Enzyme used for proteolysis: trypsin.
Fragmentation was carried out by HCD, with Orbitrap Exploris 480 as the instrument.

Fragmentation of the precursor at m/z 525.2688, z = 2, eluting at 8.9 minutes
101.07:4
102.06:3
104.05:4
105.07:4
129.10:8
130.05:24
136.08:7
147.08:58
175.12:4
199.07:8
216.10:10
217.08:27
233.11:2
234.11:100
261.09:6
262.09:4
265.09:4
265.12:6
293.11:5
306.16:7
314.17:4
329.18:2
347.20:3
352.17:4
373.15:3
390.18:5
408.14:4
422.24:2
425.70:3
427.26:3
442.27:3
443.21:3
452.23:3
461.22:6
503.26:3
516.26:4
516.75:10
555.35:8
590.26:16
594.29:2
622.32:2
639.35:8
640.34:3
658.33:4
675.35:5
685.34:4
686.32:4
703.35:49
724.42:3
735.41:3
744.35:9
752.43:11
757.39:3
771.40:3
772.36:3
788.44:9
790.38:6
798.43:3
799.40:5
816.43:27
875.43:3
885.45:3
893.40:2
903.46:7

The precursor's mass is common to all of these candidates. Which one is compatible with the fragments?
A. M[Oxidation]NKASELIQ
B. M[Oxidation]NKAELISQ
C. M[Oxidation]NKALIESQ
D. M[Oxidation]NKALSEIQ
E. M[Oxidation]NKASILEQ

(B)
Matched b and y ions stand at 8 for A, 12 for B, 9 for C, 8 for D and 7 for E.

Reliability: very strong
Peak annotations: 101.07 is Q immonium; 102.06 is E immonium; 104.05 is M immonium; 130.05 is y1-NH3; 147.08 is y1; 216.10 is y2-H2O; 217.08 is y2-NH3; 234.11 is y2; 262.09 is b2; 314.17 is internal-AEL; 329.18 is y3-H2O; 347.20 is y3; 352.17 is b6++; 373.15 is b3-NH3; 390.18 is b3; 427.26 is internal-AELI; 442.27 is y4-H2O; 443.21 is b4-H2O; 452.23 is b8++; 461.22 is b4; 590.26 is b5; 639.35 is b6-CH4SO; 675.35 is a6; 685.34 is b6-H2O; 686.32 is b6-NH3; 703.35 is b6; 752.43 is b7-CH4SO; 799.40 is b7-NH3; 816.43 is b7; 885.45 is b8-H2O; 903.46 is b8